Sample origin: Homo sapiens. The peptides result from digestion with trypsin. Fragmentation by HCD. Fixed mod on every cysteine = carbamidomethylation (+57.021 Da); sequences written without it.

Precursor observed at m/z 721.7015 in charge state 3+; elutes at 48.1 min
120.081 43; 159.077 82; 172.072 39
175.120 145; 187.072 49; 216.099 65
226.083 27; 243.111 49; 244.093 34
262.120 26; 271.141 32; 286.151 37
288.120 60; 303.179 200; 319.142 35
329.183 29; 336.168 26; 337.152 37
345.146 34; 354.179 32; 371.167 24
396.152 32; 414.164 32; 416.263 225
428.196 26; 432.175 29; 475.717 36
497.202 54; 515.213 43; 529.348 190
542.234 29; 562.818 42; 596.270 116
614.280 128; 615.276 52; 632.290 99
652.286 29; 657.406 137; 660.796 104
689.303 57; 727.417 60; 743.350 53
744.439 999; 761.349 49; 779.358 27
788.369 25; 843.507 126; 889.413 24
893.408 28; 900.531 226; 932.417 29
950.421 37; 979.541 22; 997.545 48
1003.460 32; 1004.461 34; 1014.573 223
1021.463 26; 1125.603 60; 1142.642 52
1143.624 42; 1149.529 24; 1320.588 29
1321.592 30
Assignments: 120.081 (immonium F), 159.077 (b2), 172.072 (internal-NG), 175.120 (y1), 187.072 (internal-GE), 216.099 (internal-SQ), 226.083 (internal-GEG-H2O), 243.111 (internal-QN), 244.093 (internal-GEG), 262.120 (internal-FN), 271.141 (internal-NGV), 286.151 (y2-NH3), 288.120 (b3), 303.179 (y2), 319.142 (internal-FNG), 329.183 (internal-SQL), 345.146 (b4), 371.167 (internal-NGAQ), 414.164 (b5-H2O), 416.263 (y3), 432.175 (b5), 515.213 (b6-H2O), 529.348 (y4), 562.818 (y10-H2O 2+), 614.280 (b7-H2O), 632.290 (b7), 657.406 (y5), 727.417 (y6-NH3), 744.439 (y6), 761.349 (b8-H2O), 779.358 (b8), 843.507 (y7), 893.408 (b9), 900.531 (y8), 932.417 (b10-H2O), 950.421 (b10), 997.545 (y9-NH3), 1003.460 (b11-H2O), 1004.461 (b11-H2O 13C), 1014.573 (y9), 1021.463 (b11), 1125.603 (y10-NH3), 1142.642 (y10), 1149.529 (b12), 1320.588 (b14), 1321.592 (b14 13C)
Candidate: TGEGSTVFNGAQNGVSQLIQR
Confidence: 0.99
PTMs: none
Theoretical neutral mass: 2162.0716 Da
Error: +5.1 ppm
Explained intensity: 84%
Backbone bonds with an ion: 18 of 20
Species: Homo sapiens
Precursor neutral mass: 2162.083 Da
Order not shown by the fragments: T1-G2, T6-V7